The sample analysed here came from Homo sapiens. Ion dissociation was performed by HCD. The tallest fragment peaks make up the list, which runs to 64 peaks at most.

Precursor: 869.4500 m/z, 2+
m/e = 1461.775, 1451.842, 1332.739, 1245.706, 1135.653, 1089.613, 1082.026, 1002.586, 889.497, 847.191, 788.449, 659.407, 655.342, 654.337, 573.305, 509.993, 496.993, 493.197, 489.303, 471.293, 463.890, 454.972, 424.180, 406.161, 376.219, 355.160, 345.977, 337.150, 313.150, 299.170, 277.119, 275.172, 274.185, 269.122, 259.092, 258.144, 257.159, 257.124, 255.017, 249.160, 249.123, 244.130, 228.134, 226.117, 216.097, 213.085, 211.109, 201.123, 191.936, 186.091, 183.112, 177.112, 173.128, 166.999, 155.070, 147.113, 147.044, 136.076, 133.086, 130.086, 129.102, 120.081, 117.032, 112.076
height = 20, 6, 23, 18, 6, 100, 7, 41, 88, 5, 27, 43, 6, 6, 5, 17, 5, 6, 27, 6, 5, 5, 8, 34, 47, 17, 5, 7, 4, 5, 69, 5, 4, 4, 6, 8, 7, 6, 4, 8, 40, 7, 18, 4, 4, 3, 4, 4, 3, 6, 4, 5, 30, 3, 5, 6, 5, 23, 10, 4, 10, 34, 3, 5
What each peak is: y1 = 147.11; y2 = 275.17; y3 = 376.22; y4 = 489.30; y6 = 659.41; y7 = 788.45; y8 = 889.50; y9 = 1002.59; y11 = 1245.71; y12 = 1332.74; y13 = 1461.78; b2 = 277.12; b3 = 406.16; b4 = 493.20; y1-18 = 129.10; y1-17 = 130.09; y2-18 = 257.16; y2-17 = 258.14; y4-18 = 471.29; a2 = 249.12; KN(deam) internal = 244.13; EE internal = 259.09; immonium F = 120.08
Plausible peptides: {"FEESKN(deam)ITEGLLTQK": "near certain, 99%"}
Formula: C76H124N18O28
Precursor mass error: +1.3 ppm
Measured neutral mass: 1736.885 Da
Residues the ladder does not order: F1-E2, K5-N6, G10-L11